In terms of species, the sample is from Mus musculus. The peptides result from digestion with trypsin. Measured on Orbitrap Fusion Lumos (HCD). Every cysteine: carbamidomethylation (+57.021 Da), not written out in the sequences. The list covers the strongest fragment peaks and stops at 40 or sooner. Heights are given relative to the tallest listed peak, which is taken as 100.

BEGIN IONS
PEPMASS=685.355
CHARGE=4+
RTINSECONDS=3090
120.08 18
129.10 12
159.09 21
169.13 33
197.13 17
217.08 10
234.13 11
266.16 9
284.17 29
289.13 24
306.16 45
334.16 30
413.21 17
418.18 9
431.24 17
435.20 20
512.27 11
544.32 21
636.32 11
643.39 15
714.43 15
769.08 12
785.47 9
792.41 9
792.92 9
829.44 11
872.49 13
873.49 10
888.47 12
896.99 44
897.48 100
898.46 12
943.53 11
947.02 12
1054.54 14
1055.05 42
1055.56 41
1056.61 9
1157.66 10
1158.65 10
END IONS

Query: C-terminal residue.
Residue: lysine (K).

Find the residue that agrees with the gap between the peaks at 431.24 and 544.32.
The residue mass of leucine or isoleucine (L/I) is 113.08, which matches the gap of 113.08.

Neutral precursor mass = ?
M = (m/z − 1.00728) × 4 = 2737.391 Da.

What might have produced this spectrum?
WFTPVSEVPLCGHATLASAAVLFHK
Conf.: fairly high

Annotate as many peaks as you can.
306.16 (a(2)) | 896.99 (y(17)++) | 169.13 (PV-CO internal) | 334.16 (b(2)) | 284.17 (y(2)) | 544.32 (y(4)) | 159.09 (imm. W) | 435.20 (b(3)) | 120.08 (imm. F) | 197.13 (PV internal) | 431.24 (y(3)) | 714.43 (y(6)) | 643.39 (y(5)) | 1054.54 (y(20)++) | 872.49 (y(8)) | 888.47 (y(17)-NH3++) | 898.46 (b(16)++) | 129.10 (y(1)-H2O) | 512.27 (PVSEV internal) | 943.53 (y(9)) | 217.08 (SE internal) | 1157.66 (y(11)) | 785.47 (y(7)) | 266.16 (y(2)-H2O) | 1056.61 (y(10))

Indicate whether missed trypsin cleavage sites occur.
Count: 0.